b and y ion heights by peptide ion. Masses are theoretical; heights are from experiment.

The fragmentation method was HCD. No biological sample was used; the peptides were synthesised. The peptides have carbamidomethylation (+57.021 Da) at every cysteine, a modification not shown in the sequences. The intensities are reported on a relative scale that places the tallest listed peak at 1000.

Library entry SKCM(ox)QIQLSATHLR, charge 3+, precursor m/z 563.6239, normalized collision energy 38
175.119 259 = y(1) / 213.135 58 = y(3)^2 / 216.134 149 = b(2) / 263.658 66 = y(4)^2
288.203 134 = y(2) / 299.177 43 = y(5)^2 / 326.133 89 = b(5)^2 / 342.693 79 = y(6)^2
376.165 52 = b(3) / 382.675 51 = b(6)^2 / 399.235 12 = y(7)^2 / 425.262 178 = y(3)
523.200 64 = b(4) / 526.310 305 = y(4) / 597.347 372 = y(5) / 651.259 268 = b(5)
684.379 1000 = y(6) / 764.343 133 = b(6) / 797.463 697 = y(7) / 892.402 72 = b(7)
925.521 325 = y(8) / 1038.605 38 = y(9) / 1166.664 19 = y(10)

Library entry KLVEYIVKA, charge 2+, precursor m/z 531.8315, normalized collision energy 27
218.150 534 = y(2) / 242.186 106 = b(2) / 317.218 140 = y(3) / 341.255 115 = b(3)
423.260 7 = b(7)^2 / 430.302 38 = y(4) / 467.784 11 = y(8)^2 / 470.297 69 = b(4)
487.308 32 = b(8)^2 / 593.366 127 = y(5) / 633.361 136 = b(5) / 722.408 185 = y(6)
746.445 393 = b(6) / 821.477 586 = y(7) / 845.513 1000 = b(7) / 934.561 452 = y(8)

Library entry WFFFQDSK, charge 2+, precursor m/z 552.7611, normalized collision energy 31
147.113 36 = y(1) / 234.145 213 = y(2) / 334.155 184 = b(2) / 349.172 127 = y(3)
477.230 134 = y(4) / 481.223 34 = b(3) / 624.299 368 = y(5) / 628.292 5 = b(4)
771.367 1000 = y(6) / 918.436 547 = y(7) / 958.409 21 = b(7)

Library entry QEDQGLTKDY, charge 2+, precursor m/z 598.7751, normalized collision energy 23
182.081 350 = y(1) / 258.108 232 = b(2) / 297.108 520 = y(2) / 373.135 281 = b(3)
412.711 67 = y(7)^2 / 425.203 532 = y(3) / 450.725 23 = b(8)^2 / 470.225 95 = y(8)^2
501.194 87 = b(4) / 508.238 583 = b(9)^2 / 526.251 1000 = y(4) / 558.215 28 = b(5)
639.335 220 = y(5) / 671.299 106 = b(6) / 696.356 766 = y(6) / 772.347 125 = b(7)
824.415 173 = y(7) / 900.442 124 = b(8) / 939.442 558 = y(8) / 1015.469 71 = b(9)
1068.484 101 = y(9)

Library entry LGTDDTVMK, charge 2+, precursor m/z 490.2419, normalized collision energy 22
147.113 122 = y(1) / 171.113 402 = b(2) / 272.160 80 = b(3) / 278.153 106 = y(2)
377.222 23 = y(3) / 387.187 50 = b(4) / 405.189 227 = y(7)^2 / 433.700 24 = y(8)^2
478.269 80 = y(4) / 502.214 34 = b(5) / 593.296 134 = y(5) / 702.330 21 = b(7)
708.323 252 = y(6) / 809.371 640 = y(7) / 833.371 25 = b(8) / 866.392 1000 = y(8)

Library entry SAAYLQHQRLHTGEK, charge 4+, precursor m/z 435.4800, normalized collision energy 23
147.113 13 = y(1) / 159.076 139 = b(2) / 230.114 18 = b(3) / 276.155 1 = y(2)
333.177 2 = y(3) / 369.200 6 = y(9)^3 / 411.886 1 = y(10)^3 / 420.738 7 = y(7)^2
434.225 7 = y(4) / 435.899 17 = b(11)^3 / 449.581 68 = y(11)^3 / 484.767 27 = y(8)^2
503.936 221 = y(12)^3 / 527.615 1000 = y(13)^3 / 528.273 349 = b(9)^2 / 531.602 2 = b(14)^3
551.294 156 = y(14)^3 / 553.297 63 = y(9)^2 / 571.283 6 = y(5) / 617.326 67 = y(10)^2
653.344 2 = b(11)^2 / 673.868 136 = y(11)^2 / 684.367 2 = y(6) / 703.868 4 = b(12)^2
755.400 39 = y(12)^2 / 790.918 5 = y(13)^2

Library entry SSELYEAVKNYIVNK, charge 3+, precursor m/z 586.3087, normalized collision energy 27
131.081 27 = y(2)^2 / 147.113 271 = y(1) / 175.071 374 = b(2) / 261.156 231 = y(2)
304.114 201 = b(3) / 360.224 134 = y(3) / 417.198 50 = b(4) / 439.758 80 = y(7)^2
473.308 59 = y(4) / 524.811 90 = y(9)^2 / 589.332 228 = y(10)^2 / 636.372 40 = y(5)
670.864 694 = y(11)^2 / 727.406 773 = y(12)^2 / 748.885 94 = b(13)^2 / 750.414 143 = y(6)
791.927 1000 = y(13)^2 / 835.443 253 = y(14)^2 / 878.509 84 = y(7)

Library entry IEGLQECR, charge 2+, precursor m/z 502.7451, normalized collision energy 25
175.119 18 = y(1) / 243.134 434 = b(2) / 296.629 21 = y(4)^2 / 300.155 124 = b(3)
335.150 57 = y(2) / 353.171 7 = y(5)^2 / 381.682 19 = y(6)^2 / 413.239 31 = b(4)
446.203 59 = y(7)^2 / 464.192 120 = y(3) / 541.298 11 = b(5) / 592.251 242 = y(4)
670.341 6 = b(6) / 705.335 53 = y(5) / 762.356 1000 = y(6) / 830.371 3 = b(7)
891.399 267 = y(7)

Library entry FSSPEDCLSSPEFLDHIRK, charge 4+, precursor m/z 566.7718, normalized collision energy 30
147.113 71 = y(1) / 235.108 86 = b(2) / 303.214 46 = y(2) / 322.140 36 = b(3)
385.549 117 = y(9)^3 / 416.298 38 = y(3) / 464.772 64 = y(7)^2 / 529.293 50 = y(8)^2
553.357 138 = y(4) / 577.819 781 = y(9)^2 / 621.336 317 = y(10)^2 / 648.316 104 = y(16)^3
663.262 79 = b(6) / 664.852 1000 = y(11)^2 / 668.384 86 = y(5) / 721.394 232 = y(12)^2
781.468 71 = y(6) / 801.409 79 = y(13)^2 / 823.293 150 = b(7) / 928.536 63 = y(7)
1057.579 38 = y(8) / 1154.632 49 = y(9)

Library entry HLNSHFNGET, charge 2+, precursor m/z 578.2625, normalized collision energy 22
120.066 14 = y(1) / 249.108 9 = y(2) / 251.150 110 = b(2) / 295.146 6 = b(5)^2
306.130 6 = y(3) / 365.193 10 = b(3) / 368.680 18 = b(6)^2 / 420.173 29 = y(4)
425.701 158 = b(7)^2 / 452.225 12 = b(4) / 454.212 90 = b(8)^2 / 509.733 21 = y(9)^2
518.733 1000 = b(9)^2 / 567.241 38 = y(5) / 589.284 68 = b(5) / 704.300 12 = y(6)
736.353 73 = b(6) / 791.332 13 = y(7) / 850.395 24 = b(7) / 905.375 97 = y(8)
907.417 15 = b(8) / 1018.459 46 = y(9) / 1036.459 19 = b(9)

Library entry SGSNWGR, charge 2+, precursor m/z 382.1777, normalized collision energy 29
145.061 714 = b(2) / 175.119 240 = y(1) / 232.093 122 = b(3) / 232.140 755 = y(2)
266.635 40 = y(4)^2 / 310.151 20 = y(5)^2 / 346.136 12 = b(4) / 418.220 1000 = y(3)
532.263 733 = y(4) / 619.295 972 = y(5) / 676.316 557 = y(6)

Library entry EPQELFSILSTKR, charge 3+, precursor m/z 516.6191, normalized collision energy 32
175.119 130 = y(1) / 202.634 6 = y(3)^2 / 227.103 7 = b(2) / 246.150 76 = y(4)^2
302.692 178 = y(5)^2 / 303.214 19 = y(2) / 355.161 39 = b(3) / 359.235 134 = y(6)^2
402.751 393 = y(7)^2 / 404.262 144 = y(3) / 476.285 665 = y(8)^2 / 484.204 12 = b(4)
491.294 885 = y(4) / 532.827 294 = y(9)^2 / 597.348 217 = y(10)^2 / 604.378 1000 = y(5)
661.377 91 = y(11)^2 / 709.904 4 = y(12)^2 / 717.462 272 = y(6) / 744.356 22 = b(6)
804.494 493 = y(7) / 831.388 25 = b(7) / 951.562 193 = y(8) / 1064.646 49 = y(9)
1193.689 6 = y(10)

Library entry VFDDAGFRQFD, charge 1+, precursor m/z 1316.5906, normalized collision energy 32
362.171 31 = b(3) / 409.172 34 = y(3) / 477.198 39 = b(4) / 548.235 86 = b(5)
565.273 34 = y(4) / 605.257 49 = b(6) / 769.363 53 = y(6) / 840.400 1000 = y(7)
908.426 203 = b(8) / 955.427 445 = y(8) / 1036.485 57 = b(9) / 1070.454 31 = y(9)
1183.553 63 = b(10)

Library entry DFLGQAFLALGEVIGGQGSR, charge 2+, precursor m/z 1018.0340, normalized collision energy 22
175.119 55 = y(1) / 319.172 75 = y(3) / 504.252 98 = y(5) / 561.267 467 = b(5)
561.274 467 = y(6) / 632.304 104 = b(6) / 674.358 238 = y(7) / 773.426 284 = y(8)
779.372 177 = b(7) / 892.456 223 = b(8) / 902.469 75 = y(9) / 959.490 1000 = y(10)
963.493 345 = b(9) / 1072.575 413 = y(11) / 1076.578 510 = b(10) / 1143.612 551 = y(12)
1256.696 397 = y(13) / 1361.710 282 = b(13) / 1403.764 297 = y(14) / 1474.794 466 = b(14)
1474.801 466 = y(15)